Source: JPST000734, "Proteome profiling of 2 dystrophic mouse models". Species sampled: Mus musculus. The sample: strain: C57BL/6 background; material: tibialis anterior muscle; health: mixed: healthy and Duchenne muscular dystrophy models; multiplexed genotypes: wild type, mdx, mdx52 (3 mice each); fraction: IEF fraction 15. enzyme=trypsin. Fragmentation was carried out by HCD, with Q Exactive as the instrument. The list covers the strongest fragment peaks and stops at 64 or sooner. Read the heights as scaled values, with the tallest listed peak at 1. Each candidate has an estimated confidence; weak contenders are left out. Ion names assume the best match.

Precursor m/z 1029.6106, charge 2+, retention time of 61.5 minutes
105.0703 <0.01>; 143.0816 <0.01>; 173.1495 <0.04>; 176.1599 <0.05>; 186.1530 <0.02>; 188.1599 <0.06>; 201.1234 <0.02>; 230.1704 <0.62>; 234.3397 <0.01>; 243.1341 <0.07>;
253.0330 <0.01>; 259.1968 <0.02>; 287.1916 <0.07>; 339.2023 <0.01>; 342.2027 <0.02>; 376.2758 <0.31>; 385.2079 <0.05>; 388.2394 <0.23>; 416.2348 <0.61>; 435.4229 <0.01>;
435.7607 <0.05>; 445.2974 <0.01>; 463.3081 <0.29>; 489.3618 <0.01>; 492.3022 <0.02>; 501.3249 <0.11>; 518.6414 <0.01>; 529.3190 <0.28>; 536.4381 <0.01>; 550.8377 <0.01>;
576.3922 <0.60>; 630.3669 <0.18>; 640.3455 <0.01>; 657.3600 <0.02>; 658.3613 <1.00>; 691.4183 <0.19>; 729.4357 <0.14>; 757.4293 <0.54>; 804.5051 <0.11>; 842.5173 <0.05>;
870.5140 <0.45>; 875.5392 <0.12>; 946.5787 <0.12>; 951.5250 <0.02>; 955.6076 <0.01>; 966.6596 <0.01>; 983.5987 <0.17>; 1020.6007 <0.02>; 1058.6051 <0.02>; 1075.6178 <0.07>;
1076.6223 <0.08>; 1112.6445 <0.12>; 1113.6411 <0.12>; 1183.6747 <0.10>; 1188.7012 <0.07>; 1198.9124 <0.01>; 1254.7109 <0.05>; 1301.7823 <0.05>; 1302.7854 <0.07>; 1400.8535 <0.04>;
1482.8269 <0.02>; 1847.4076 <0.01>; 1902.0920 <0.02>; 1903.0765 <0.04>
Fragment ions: 376.2758 = y1+; 463.3081 = y2+; 576.3922 = y3+; 691.4183 = y4+; 804.5051 = y5+; 875.5392 = y6+; 946.5787 = y7+; 1075.6178 = y8+; 1188.7012 = y9+; 1301.7823 = y10+; 1400.8535 = y11+; 287.1916 = b1+; 416.2348 = b2+; 529.3190 = b3+; 658.3613 = b4+; 757.4293 = b5+; 870.5140 = b6+; 983.5987 = b7+; 1112.6445 = b8+; 1183.6747 = b9+; 1254.7109 = b10+; 1482.8269 = b12+; 445.2974 = y2-H2O+; 640.3455 = b4-H2O+; 259.1968 = a1+; 388.2394 = a2+; 501.3249 = a3+; 630.3669 = a4+; 729.4357 = a5+; 842.5173 = a6+; 955.6076 = a7+; 1020.6007 = precursor-H2O++; 143.0816 = internal AA; 201.1234 = internal LS; 243.1341 = internal EL; 342.2027 = internal LEV; 385.2079 = internal LEAA; 230.1704 = tag ion; 1076.6223 = y8+ isotope; 1113.6411 = b8+ isotope; 1302.7854 = y10+ isotope
Assignment: (tmt)-GELEVLLEAAIDLSK(tmt)
Assignment confidence: 99%
Runners-up: none in contention
Elemental formula: C87[13C]8H162N18[15N]2O29
Precursor mass error: +2.0 ppm
Bond coverage: 14 of 14
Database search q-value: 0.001
From protein: Ubiquitin carboxyl-terminal hydrolase 9X (Usp9x, P70398)
Protein positions: 92-106
Organism: Mus musculus
Observed mass: 2057.207 Da